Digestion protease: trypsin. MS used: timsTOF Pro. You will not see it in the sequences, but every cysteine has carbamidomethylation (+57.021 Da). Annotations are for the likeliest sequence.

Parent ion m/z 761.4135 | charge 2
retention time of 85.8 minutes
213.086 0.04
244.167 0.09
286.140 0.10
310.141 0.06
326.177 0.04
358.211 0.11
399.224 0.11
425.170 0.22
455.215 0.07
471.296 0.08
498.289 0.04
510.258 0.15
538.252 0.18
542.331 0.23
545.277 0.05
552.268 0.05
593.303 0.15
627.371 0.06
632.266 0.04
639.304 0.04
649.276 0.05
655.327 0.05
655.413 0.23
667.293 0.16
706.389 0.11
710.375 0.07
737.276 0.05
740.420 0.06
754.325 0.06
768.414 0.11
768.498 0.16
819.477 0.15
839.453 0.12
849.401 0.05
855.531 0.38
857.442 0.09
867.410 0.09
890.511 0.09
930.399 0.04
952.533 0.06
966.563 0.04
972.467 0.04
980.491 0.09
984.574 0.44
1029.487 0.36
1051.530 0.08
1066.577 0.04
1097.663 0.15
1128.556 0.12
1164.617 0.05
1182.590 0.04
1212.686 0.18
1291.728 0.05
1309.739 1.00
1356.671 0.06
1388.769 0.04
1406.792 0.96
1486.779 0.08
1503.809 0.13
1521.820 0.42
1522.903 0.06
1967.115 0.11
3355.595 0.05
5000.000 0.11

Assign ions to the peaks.
244.167 (y2); 358.211 (y3); 471.296 (y4); 542.331 (y5); 655.413 (y6); 768.498 (y7); 855.531 (y8); 984.574 (y9); 1097.663 (y10); 1212.686 (y11); 1309.739 (y12); 1406.792 (y13); 213.086 (b2); 310.141 (b3); 425.170 (b4); 538.252 (b5); 667.293 (b6); 754.325 (b7); 867.410 (b8); 980.491 (b9); 1051.530 (b10); 1164.617 (b11); 966.563 (y9-H2O); 1291.728 (y12-H2O); 1388.769 (y13-H2O); 649.276 (b6-H2O); 849.401 (b8-H2O); 510.258 (a5); 639.304 (a6); 1521.820 (prec); 455.215 (internal PDIE); 552.268 (internal PPDIE); 655.327 (internal PDIESL)

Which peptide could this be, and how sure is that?
DPPDIESLLALNPK, probability 0.99

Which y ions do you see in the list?
y2, y3, y4, y5, y6, y7, y8, y9, y10, y11, y12 and y13.

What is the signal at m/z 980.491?
The ion observed at m/z 980.491 is b9. It represents the first 9 residues (DPPDIESLL), charge 1+.

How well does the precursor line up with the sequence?
We calculate m/z 761.4116, so the error is +2.5 ppm.